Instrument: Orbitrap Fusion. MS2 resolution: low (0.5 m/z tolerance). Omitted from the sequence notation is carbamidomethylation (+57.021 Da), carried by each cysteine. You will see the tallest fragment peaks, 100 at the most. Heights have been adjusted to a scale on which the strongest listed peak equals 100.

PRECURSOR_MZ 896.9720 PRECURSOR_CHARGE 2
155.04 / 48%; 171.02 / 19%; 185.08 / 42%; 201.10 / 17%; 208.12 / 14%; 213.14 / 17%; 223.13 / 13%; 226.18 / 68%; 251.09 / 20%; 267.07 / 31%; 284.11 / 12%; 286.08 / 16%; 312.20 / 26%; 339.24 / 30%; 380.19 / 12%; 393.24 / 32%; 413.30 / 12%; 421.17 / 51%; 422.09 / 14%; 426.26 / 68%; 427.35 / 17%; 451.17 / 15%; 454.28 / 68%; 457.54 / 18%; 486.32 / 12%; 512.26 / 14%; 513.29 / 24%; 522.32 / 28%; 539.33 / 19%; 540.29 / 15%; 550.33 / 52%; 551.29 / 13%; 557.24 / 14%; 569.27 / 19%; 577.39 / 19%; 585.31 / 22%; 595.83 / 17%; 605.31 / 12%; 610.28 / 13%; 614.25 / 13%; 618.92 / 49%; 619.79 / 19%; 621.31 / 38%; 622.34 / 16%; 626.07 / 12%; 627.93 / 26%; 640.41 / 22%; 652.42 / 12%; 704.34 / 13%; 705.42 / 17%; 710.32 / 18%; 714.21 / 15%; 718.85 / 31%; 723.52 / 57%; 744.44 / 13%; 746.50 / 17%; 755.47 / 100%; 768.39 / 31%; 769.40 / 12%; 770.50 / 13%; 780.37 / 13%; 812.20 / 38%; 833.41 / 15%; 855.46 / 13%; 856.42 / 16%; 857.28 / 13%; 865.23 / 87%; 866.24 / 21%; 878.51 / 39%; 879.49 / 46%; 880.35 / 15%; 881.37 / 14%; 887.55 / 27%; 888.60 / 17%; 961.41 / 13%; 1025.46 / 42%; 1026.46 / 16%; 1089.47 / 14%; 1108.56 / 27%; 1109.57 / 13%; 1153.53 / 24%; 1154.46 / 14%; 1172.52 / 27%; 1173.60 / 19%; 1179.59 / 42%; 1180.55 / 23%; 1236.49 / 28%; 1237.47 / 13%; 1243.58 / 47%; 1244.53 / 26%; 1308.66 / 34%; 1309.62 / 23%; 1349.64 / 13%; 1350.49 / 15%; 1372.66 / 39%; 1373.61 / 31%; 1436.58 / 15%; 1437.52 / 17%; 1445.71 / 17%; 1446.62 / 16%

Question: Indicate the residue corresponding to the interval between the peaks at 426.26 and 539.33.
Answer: The residue mass of leucine or isoleucine (L/I) is 113.08, which matches the gap of 113.07.

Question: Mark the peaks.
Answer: y13^2 at 755.47, y4 at 426.26, y2 at 226.18, b5 at 550.33, b4 at 421.17, y1 at 155.04, y11 at 1243.58, y9 or b9 at 1025.46, y12 at 1372.66, y14^2 at 812.20, b6 at 621.31, a4 at 393.24, b7 or y7 at 768.39, y12 iso1 at 1373.61, y3 at 339.24, a5 or y5-NH3 at 522.32, b11-H2O at 1236.49, y10 at 1172.52, y11 iso1 at 1244.53, b10 at 1153.53, y9^2 or b9^2 at 513.29, y6 at 640.41, y5 at 539.33, b2 at 171.02, y10 iso1 at 1173.60, y4 iso1 at 427.35, b13-H2O at 1436.58, b4 iso1 at 422.09, b10 iso1 at 1154.46, y2-H2O at 208.12, b5 iso1 at 551.29, b12-H2O at 1349.64, b11-H2O iso1 at 1237.47, b3 at 284.11

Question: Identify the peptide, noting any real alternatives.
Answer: VAIHEAM[Oxidation]EQQTISIAK[Label:13C(6)15N(2)]
Assignment confidence: 0.99
Other possibilities: none in contention

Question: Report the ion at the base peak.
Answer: The annotation at m/z 755.47 is y13^2, which stands for the last 13 residues (HEAMEQQTISIAK), charge 2+.

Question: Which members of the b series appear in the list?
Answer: b2, b3, b4, b5, b6 and b10.